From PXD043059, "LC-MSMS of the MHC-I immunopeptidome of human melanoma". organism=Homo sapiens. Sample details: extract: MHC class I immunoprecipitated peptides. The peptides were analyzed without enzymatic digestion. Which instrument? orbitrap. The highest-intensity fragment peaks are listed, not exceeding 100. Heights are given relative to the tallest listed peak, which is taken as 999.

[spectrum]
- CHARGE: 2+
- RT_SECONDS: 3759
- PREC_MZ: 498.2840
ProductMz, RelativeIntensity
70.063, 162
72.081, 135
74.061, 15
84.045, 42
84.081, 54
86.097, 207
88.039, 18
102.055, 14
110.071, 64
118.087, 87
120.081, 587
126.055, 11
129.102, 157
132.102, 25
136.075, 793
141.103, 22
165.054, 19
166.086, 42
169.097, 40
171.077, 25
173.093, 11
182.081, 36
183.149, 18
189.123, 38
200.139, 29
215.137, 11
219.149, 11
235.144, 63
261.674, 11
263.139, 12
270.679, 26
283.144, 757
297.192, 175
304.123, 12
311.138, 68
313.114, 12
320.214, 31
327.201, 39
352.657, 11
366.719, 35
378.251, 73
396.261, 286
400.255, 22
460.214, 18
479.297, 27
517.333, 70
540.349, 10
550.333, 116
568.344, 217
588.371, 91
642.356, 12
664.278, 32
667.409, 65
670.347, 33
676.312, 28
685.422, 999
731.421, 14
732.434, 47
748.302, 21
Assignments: 118.087: y1 +V, 189.123: y2 +A, 517.333: y5 +KVT, 588.371: y6 +A, 685.422: y7 +P, 311.138: b2 +FY, 667.409: y7-H2O, 283.144: a2, 141.103: internal PA-CO, 169.097: internal PA, 173.093: internal TA, 200.139: internal AK, 297.192: internal PAK, 396.261: internal PAKV, 400.255: internal AKVT, 568.344: internal PAKVTA, 70.063: imm. P, 72.081: imm. V, 74.061: imm. T, 84.081: imm. K-NH3, 120.081: imm. F, 136.075: imm. Y
Best candidate: FYPAKVTAV
Match probability: 0.95
Formula: C49H74N10O12
Error: +4.7 ppm
Backbone bonds with an ion: 5 of 8
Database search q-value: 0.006
From protein: PHD finger protein 20 (PHF20, Q9BVI0)
Position in protein: 102-110
Organism: Homo sapiens
Residues whose order the peaks leave open: F1-Y2, K5-T7